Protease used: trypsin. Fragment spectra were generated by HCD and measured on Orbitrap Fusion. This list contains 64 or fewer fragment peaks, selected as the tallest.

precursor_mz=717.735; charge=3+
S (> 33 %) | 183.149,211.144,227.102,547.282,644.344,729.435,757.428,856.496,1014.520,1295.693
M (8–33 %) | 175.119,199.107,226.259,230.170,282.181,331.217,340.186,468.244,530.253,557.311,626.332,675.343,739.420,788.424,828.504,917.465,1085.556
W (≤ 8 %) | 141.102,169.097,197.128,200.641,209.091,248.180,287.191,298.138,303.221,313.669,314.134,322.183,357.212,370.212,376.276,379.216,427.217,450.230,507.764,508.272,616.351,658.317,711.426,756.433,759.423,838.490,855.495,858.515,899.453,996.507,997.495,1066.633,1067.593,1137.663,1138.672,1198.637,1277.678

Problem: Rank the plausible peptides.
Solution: [TMT6plex]-TPESIVPIAPELQPSTSR
Match confidence: 0.99

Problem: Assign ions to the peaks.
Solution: int. AP-CO at 141.102, int. AP at 169.097, y1 at 175.119, int. PI-CO at 183.149, int. VP at 197.128, int. PE-CO at 199.107, int. PE-H2O at 209.091, int. PI at 211.144, int. PE at 227.102, intact tag at 230.170, int. PIA at 282.181, int. APE at 298.138, a1 at 303.221, int. PES at 314.134, b1 at 331.217, int. PEL at 340.186, int. PESI at 427.217, y4 at 450.230, int. PELQ at 468.244, y9++ at 507.764, int. PIAPE at 508.272, y5-NH3 at 530.253, y5 at 547.282, b3 at 557.311, a4 at 616.351, b4-H2O at 626.332, b4 at 644.344, y6-NH3 at 658.317, y6 at 675.343, a5 at 729.435, b5-H2O at 739.420, b5 at 757.428, y7 at 788.424, a6 at 828.504, b6-H2O at 838.490, b6 at 856.496, y8-H2O at 899.453, y8 at 917.465, y9-H2O at 996.507, y9-NH3 at 997.495, y9 at 1014.520, b8 at 1066.633, y10 at 1085.556, b9 at 1137.663, b9 iso1 at 1138.672, y11 at 1198.637, y12-H2O at 1277.678, y12 at 1295.693

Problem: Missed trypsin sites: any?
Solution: Missed sites: 0.